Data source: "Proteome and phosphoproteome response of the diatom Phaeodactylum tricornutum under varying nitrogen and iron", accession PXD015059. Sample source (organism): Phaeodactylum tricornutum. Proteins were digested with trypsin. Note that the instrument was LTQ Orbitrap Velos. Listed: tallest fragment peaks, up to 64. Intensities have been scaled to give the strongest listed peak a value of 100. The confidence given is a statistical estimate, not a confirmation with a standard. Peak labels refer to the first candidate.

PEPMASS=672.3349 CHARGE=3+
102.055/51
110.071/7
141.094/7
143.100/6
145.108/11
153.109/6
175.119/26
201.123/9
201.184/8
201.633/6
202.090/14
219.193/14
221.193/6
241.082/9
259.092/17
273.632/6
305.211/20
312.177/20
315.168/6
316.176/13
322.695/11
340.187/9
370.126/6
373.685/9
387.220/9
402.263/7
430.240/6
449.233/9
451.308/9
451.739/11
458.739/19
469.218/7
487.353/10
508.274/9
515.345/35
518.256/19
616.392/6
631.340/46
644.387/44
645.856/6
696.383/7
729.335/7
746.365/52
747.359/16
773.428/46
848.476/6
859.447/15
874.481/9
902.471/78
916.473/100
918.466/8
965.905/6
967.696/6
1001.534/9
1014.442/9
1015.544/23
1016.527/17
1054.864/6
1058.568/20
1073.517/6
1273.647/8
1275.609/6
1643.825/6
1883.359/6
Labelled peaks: immonium E 102.06, immonium H 110.07, y1 175.12, int. EE-H2O 241.08, int. EE 259.09, tag ion 305.21, y2 312.18, y5-H3PO4 2+ 316.18, y6-H3PO4 2+ 373.69, b1 402.26, y3 449.23, y8-H3PO4 2+ 458.74, a2 487.35, y9-H3PO4 2+ 508.27, b2 515.35, y4-H3PO4 518.26, a3 616.39, y5-H3PO4 631.34, b3 644.39, y6-H3PO4 746.37, b4 773.43, y7-H3PO4 859.45, a5 874.48, b5 902.47, y8-H3PO4 916.47, b6 1001.53, y8 1014.44, y9-H3PO4 1015.54, b7 1058.57
Suggested sequence: (+304.21)-PLEEEVGLDIS(+79.97)HHR (prob. 0.99)
Calculated monoisotopic mass: 2013.9828 Da
Matched intensity: 72%
Bonds covered: 10 of 13
Source protein: Ammonium transporter (PTTT1_LOCUS10125, A0A8J9X082)
Taxon: Phaeodactylum tricornutum
Observed mass: 2013.983 Da
Order not fixed by the main ion series: L8-S11